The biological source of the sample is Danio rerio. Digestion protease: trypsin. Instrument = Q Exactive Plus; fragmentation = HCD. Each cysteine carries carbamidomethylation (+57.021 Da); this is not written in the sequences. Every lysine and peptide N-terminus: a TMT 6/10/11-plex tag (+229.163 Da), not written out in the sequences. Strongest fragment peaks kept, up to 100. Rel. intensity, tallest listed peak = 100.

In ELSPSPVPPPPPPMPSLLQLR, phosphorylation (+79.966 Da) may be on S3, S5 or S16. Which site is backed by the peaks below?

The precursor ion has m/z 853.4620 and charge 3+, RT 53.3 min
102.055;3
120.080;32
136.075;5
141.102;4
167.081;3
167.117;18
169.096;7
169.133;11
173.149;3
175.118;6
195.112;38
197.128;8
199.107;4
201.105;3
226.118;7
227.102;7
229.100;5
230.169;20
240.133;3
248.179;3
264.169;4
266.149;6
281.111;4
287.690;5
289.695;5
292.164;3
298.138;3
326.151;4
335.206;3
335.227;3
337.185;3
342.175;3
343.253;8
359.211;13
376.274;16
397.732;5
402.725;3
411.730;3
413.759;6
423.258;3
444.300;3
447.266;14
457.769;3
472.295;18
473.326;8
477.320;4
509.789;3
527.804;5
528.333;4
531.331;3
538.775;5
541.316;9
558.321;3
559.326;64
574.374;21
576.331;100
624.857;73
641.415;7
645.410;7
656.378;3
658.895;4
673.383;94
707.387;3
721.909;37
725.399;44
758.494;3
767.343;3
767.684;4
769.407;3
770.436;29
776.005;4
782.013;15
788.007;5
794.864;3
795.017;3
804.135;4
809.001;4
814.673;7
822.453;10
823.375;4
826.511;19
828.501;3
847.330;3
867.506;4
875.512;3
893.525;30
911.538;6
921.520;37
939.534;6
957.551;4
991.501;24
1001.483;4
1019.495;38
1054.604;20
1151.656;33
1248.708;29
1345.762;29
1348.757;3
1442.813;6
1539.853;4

Modification at S5 explains b3 at 559.326 and b4 at 656.378; modification at S3 does not. The modification must be on S5, not on S16, to fit y10^2 at 576.331, y11^2 at 624.857 and y12^2 at 673.383. The modification is on S5: ELSPS(ph)PVPPPPPPMPSLLQLR.

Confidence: near certain
Annotation:
- 102.06: imm. E
- 167.12: internal PP-CO
- 169.13: internal PV-CO
- 175.12: y1
- 195.11: internal PP
- 197.13: internal PV
- 201.11: internal PM-CO
- 229.10: internal PM
- 230.17: cleaved tag
- 292.16: internal PPP
- 326.15: internal PPM
- 359.21: b1
- 413.76: y7^2
- 444.30: a2
- 472.30: b2
- 527.80: y9^2
- 531.33: a3
- 541.32: b3-H2O
- 559.33: b3
- 576.33: y10^2
- 624.86: y11^2
- 656.38: b4
- 673.38: y12^2
- 721.91: y13^2
- 725.40: b5-H3PO4
- 770.44: y14^2
- 822.45: b6-H3PO4
- 823.38: b5
- 826.51: y7
- 921.52: b7-H3PO4
- 939.53: y8-H2O
- 957.55: y8
- 991.50: a7
- 1001.48: b7-H2O
- 1019.50: b7
- 1054.60: y9
- 1151.66: y10
- 1248.71: y11
- 1345.76: y12
- 1442.81: y13
- 1539.85: y14